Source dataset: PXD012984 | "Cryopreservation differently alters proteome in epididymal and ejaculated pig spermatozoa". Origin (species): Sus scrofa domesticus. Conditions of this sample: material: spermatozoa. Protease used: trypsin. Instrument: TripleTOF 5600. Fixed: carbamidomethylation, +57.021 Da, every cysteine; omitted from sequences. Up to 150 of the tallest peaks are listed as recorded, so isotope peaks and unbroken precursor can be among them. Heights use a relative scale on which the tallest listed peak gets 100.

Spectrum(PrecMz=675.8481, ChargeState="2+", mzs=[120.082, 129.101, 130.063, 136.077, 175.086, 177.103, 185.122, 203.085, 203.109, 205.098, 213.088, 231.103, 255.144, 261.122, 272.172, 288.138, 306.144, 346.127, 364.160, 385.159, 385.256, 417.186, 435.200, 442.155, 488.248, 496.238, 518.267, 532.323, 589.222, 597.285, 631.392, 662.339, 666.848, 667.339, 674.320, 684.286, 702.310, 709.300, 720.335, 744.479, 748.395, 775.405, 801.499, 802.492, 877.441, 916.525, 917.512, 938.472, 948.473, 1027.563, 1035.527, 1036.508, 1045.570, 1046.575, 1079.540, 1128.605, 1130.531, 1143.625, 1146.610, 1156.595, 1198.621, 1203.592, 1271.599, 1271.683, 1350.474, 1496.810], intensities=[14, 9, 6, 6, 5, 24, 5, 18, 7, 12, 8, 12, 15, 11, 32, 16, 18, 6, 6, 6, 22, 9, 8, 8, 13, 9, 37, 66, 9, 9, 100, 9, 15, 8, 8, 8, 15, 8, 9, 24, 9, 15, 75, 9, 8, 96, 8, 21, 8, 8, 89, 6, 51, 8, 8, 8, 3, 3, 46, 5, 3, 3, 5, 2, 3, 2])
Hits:
#1 MAIPYLNLACGK	99%
Modifications: only the fixed ones
Elemental formula: C60H99N15O16S2
Error: -1.4 ppm
Explained intensity: 22%
Bonds covered: 6 of 11
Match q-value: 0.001
Order not shown by the fragments: M1-A2, L6-L8, C10-K12
Peak identities:
364.160,y3 +CGK
435.200,y4 +A
775.405,y7 +LNL
938.472,y8 +Y
1035.527,y9 +P
518.267,y9++
203.085,b2 +MA
129.101,y1-H2O
1130.531,b10-NH3
666.848,parent-H2O++
667.339,parent-NH3++
488.248,PYLN internal
136.077,immonium Y